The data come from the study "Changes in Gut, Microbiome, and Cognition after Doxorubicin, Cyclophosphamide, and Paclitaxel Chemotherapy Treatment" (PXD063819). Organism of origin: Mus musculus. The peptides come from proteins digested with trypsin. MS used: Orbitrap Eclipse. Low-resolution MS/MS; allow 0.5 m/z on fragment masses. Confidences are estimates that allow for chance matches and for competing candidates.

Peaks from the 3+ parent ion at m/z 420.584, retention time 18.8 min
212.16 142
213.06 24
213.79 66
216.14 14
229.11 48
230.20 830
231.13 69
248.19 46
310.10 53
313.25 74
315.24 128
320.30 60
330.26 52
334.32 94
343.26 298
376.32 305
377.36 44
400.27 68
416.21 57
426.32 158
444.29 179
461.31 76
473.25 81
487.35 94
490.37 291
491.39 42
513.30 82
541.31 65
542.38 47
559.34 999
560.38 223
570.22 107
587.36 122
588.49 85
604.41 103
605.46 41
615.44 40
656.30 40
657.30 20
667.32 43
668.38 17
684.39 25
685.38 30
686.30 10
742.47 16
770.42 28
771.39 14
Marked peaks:
* 315.24 = a1
* 343.26 = b1
* 376.32 = y1
* 377.36 = y1 13C
* 426.32 = b2-H2O
* 444.29 = b2
* 473.25 = y2-NH3
* 490.37 = y2
* 491.39 = y2 13C
* 541.31 = b3-H2O
* 559.34 = b3
* 560.38 = b3 13C
* 587.36 = y3-NH3
* 604.41 = y3
* 605.46 = y3 13C
* 684.39 = y4-NH3
* 770.42 = b5
* 771.39 = b5 13C
Possible identities:
1. (tmt)-LTDPNNK(tmt), probability 0.99
PTMs: a TMT 6/10/11-plex tag on the N-terminus and a TMT 6/10/11-plex tag on K7 | Calculated mass: 1258.7287 Da | Matched intensity: 57% | Bond coverage: 6 of 6 | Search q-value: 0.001 | Measured neutral mass: 1258.730 Da